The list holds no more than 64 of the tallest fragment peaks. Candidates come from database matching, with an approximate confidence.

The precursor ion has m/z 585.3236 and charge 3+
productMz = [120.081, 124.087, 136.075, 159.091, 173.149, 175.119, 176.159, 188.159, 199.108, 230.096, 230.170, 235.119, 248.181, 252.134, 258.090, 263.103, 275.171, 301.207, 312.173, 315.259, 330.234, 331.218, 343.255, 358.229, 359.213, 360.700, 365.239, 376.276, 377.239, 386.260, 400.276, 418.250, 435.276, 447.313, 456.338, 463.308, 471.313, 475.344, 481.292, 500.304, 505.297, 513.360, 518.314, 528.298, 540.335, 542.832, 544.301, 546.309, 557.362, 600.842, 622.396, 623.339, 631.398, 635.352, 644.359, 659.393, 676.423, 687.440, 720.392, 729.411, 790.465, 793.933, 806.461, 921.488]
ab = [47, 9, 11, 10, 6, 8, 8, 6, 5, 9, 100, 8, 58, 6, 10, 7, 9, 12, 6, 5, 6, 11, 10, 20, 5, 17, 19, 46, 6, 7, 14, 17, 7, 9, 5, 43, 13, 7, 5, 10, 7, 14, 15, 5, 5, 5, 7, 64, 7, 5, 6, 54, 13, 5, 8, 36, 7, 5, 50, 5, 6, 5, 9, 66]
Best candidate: (tmt)-TSQLFDLPC(cam)SK(tmt) (confidence 0.99)
PTMs: a TMT 6/10/11-plex tag on the N-terminus, carbamidomethylation on C9 and a TMT 6/10/11-plex tag on K11
Formula: C72[13C]8H130N16[15N]2O23S
Explained intensity: 61%
Protein match: Ataxin-1 (Atxn1, Q63540)
Position in protein: 639-649
Taxon: Rattus norvegicus
Precursor neutral mass: 1752.949 Da
Fragment assignments: 230.170 (cleaved tag) | 921.488 (b6) | 546.309 (b3) | 623.339 (y3) | 720.392 (y4) | 120.081 (imm. F) | 376.276 (y1) | 463.308 (y2) | 659.393 (b4) | 418.250 (b2) | 360.700 (y4 2+) | 518.314 (a3) | 631.398 (a4) | 331.218 (b1) | 258.090 (int(PC(cam))) | 230.096 (int(PC(cam)-CO)) | 806.461 (b5) | 263.103 (int(FD)) | 312.173 (y3 2+) | 528.298 (b3-H2O)

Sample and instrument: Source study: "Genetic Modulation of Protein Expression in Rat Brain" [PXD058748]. Biological source: Rattus norvegicus. Conditions of this sample: material: whole brain. Proteins were cut into peptides with trypsin. Acquired on Orbitrap Fusion with HCD.